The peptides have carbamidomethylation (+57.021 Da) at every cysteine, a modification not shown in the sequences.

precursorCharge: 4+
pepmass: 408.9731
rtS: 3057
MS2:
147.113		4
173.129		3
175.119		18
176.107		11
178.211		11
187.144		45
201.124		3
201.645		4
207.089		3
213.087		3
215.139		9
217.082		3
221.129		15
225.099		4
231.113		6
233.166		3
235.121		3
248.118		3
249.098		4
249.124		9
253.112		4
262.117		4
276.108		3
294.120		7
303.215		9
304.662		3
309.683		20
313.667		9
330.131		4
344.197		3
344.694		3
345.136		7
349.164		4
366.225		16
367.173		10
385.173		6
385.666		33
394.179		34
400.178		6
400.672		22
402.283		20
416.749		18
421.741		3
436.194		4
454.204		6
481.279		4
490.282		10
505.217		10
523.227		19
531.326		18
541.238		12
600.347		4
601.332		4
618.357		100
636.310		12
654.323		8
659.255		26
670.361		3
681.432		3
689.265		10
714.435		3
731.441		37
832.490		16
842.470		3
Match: TQHSSLFTLSEVKR, probability 99%
Molecular formula: C71H117N21O23
Monoisotopic mass: 1631.8631 Da
Bonds covered: 11 of 13
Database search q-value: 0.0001
Protein's organism: Macaca mulatta
Observed mass: 1631.863 Da
Identified fragments:
| m/z | ion |
|---|---|
| 173.129 | int(SL-CO) |
| 175.119 | y1 |
| 187.144 | int(TL-CO) |
| 201.124 | int(SL) |
| 201.645 | y3(2+) |
| 207.089 | int(HS-H2O) |
| 213.087 | b2-NH3 |
| 215.139 | int(TL) |
| 217.082 | int(SE) |
| 221.129 | int(FT-CO) |
| 225.099 | int(HS) |
| 231.113 | int(FT-H2O) |
| 249.124 | int(FT) |
| 262.117 | b5-H2O(2+) |
| 303.215 | y2 |
| 309.683 | y5(2+) |
| 349.164 | b3-H2O |
| 366.225 | y6(2+) |
| 367.173 | b3 |
| 402.283 | y3 |
| 416.749 | y7(2+) |
| 436.194 | b4-H2O |
| 454.204 | b4 |
| 481.279 | y8-H2O(2+) |
| 490.282 | y8(2+) |
| 523.227 | b5-H2O |
| 531.326 | y4 |
| 541.238 | b5 |
| 600.347 | y5-H2O |
| 601.332 | y5-NH3 |
| 618.357 | y5 |
| 636.310 | b6-H2O |
| 654.323 | b6 |
| 731.441 | y6 |
| 832.490 | y7 |

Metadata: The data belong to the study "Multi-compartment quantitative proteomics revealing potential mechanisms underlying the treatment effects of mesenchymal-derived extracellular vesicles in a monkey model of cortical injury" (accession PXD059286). The sample comes from Macaca mulatta. Sample details: material: depleted plasma; health: cortical injury of primary motor cortex; time: 14 days after injury (before second infusion). Enzyme: trypsin. Acquisition: HCD on Orbitrap Fusion Lumos.